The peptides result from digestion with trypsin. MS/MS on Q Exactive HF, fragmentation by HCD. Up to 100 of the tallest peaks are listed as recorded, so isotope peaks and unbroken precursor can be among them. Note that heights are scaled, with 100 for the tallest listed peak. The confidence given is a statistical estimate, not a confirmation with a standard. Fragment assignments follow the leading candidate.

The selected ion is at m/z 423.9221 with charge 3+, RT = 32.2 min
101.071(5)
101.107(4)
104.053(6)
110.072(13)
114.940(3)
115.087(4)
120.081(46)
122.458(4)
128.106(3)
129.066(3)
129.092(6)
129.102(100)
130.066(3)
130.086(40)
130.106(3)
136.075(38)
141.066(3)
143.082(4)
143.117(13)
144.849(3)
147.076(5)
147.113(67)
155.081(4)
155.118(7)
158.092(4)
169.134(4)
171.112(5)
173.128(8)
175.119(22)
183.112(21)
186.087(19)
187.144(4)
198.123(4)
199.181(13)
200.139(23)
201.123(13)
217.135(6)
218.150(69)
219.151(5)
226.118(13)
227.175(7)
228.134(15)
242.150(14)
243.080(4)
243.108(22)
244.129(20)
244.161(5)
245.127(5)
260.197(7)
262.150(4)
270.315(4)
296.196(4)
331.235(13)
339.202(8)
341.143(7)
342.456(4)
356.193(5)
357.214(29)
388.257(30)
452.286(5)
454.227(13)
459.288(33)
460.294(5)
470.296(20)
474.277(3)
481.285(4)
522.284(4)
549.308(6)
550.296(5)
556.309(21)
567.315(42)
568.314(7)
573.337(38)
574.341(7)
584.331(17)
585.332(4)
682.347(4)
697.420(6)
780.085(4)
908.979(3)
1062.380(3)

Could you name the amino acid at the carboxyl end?
Lysine, i.e. K.

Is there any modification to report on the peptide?
No.

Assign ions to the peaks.
129.102: y1-H2O+ | 218.150: y2+ | 147.113: y1+ | 567.315: b5-NH3+ | 130.086: y1-NH3+ | 573.337: y6+ | 459.288: y5+ | 388.257: y4+ | 357.214: b3+ | 200.139: y2-H2O+ | 243.108: NAG internal | 556.309: y6-NH3+ | 470.296: b4+ | 244.129: b2+ | 186.087: NA internal | 584.331: b5+ | 228.134: LN internal | 242.150: AGI internal | 331.235: y3+ | 199.181: LL-CO internal | 226.118: b2-H2O+ | 143.117: GI-CO internal | 201.123: y2-NH3+ | 339.202: b3-H2O+ | 574.341: y6+ isotope | 227.175: LL internal | 568.314: b5-NH3+ isotope | 697.420: b6+ | 219.151: y2+ isotope | 452.286: b4-H2O+ | 171.112: GI internal | 101.071: AG-CO internal | 460.294: y5+ isotope | 356.193: INAG internal | 101.107: a1+ | 158.092: NA-CO internal | 585.332: b5+ isotope | 129.066: AG internal | 130.106: y1-H2O+ isotope

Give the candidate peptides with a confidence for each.
KDLLNINAGIAK
Confidence: 99%

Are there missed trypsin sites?
n = 1; after K1.